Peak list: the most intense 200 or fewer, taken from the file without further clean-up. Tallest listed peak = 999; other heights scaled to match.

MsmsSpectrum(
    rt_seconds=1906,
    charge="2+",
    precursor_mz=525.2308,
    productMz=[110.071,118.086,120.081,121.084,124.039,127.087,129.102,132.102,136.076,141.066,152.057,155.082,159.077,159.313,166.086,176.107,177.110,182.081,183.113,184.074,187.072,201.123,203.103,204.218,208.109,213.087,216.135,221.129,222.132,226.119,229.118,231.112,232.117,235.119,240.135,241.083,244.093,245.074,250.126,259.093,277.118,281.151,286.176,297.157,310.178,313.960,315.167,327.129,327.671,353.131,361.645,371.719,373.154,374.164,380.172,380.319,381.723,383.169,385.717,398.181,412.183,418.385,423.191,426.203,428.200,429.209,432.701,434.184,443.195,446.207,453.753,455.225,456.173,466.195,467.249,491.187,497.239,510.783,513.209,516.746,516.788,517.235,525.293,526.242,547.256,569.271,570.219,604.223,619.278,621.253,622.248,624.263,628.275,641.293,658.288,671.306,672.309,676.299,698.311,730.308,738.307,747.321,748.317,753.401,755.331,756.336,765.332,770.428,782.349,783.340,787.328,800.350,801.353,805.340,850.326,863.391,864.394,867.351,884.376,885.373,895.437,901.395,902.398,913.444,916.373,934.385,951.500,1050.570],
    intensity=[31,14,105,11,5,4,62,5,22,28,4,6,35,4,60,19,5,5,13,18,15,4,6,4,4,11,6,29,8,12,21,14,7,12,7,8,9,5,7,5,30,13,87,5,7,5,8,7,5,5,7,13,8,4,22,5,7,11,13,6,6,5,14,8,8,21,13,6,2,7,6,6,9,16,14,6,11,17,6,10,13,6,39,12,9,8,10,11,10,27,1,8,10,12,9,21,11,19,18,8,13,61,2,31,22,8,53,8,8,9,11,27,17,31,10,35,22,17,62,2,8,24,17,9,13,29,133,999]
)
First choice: GEKNPDNEF
Est. probability: 99%
Lower-ranked matches: none close
Modifications: none
Elemental formula: C44H64N12O18
Monoisotopic mass: 1048.4462 Da
Precursor mass error: +0.9 ppm
Explained intensity: 18%
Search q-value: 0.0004
From protein: Dedicator of cytokinesis protein 1 (DOCK1, Q14185)
Location: 1446-1454
Order taken from the database: G1-E2, P5-D6
Ion assignments:
mz,ion
166.086,y1
621.253,y5
863.391,y7
187.072,b2
315.167,b3
429.209,b4
641.293,b6
755.331,b7
884.376,b8
277.118,y2-H2O
604.223,y5-NH3
423.191,y7-H2O^2
297.157,b3-H2O
412.183,b4-NH3
624.263,b6-NH3
738.307,b7-NH3
867.351,b8-NH3
159.077,a2
120.081,Imm-F
121.084,Imm-F+i
756.336,b7+i
864.394,y7+i
885.373,b8+i

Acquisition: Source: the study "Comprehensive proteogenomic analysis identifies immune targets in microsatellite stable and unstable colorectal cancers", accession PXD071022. Sample source (organism): Homo sapiens. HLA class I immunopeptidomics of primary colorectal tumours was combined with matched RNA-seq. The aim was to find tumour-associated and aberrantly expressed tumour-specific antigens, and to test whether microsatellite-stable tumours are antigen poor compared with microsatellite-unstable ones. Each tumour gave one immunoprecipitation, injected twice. Sample conditions: material: primary tumor tissue (large intestine); clinical group: colorectal adenocarcinoma; extract: HLA class I peptides (W6/32 immunoprecipitation). No protease step here; the peptides were measured undigested. Acquisition instrument: Orbitrap Ascend.